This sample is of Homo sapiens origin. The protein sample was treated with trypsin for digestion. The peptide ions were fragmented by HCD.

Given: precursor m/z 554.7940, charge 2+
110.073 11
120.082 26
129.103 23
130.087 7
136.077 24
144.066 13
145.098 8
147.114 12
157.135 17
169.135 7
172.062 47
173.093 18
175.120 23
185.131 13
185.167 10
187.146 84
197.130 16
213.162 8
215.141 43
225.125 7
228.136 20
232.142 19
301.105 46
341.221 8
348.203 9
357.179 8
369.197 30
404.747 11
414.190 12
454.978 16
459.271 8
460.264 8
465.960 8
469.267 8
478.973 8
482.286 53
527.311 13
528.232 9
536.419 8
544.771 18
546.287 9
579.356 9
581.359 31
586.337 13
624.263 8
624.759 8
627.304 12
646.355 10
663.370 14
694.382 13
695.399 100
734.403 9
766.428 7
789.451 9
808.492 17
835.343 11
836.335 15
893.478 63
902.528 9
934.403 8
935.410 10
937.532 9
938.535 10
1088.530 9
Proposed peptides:
1) (ac)-EEINVLHGR, firm
Modifications: acetylation on the N-terminus | Monoisotopic mass: 1107.5673 Da | Precursor mass error: +5.6 ppm | Matched intensity: 43% | Bonds covered: 7 of 8 | From protein: Fibroleukin (FGL2, Q14314) | Protein positions: 149-157 | Species: Homo sapiens | Observed mass: 1107.573 Da
Peak assignments: 175.120: y1 +R | 232.142: y2 +G | 482.286: y4 +LH | 581.359: y5 +V | 695.399: y6 +N | 348.203: y6++ | 808.492: y7 +I | 404.747: y7++ | 937.532: y8 +E | 469.267: y8++ | 172.062: b1 +(ac)-E | 301.105: b2 +E | 414.190: b3 +I | 528.232: b4 +N | 627.304: b5 +V | 460.264: y8-H2O++ | 144.066: a1 | 546.287: precursor-NH3++ | 185.167: VL-CO internal | 213.162: VL internal | 228.136: IN internal | 357.179: EIN internal | 110.073: Imm-H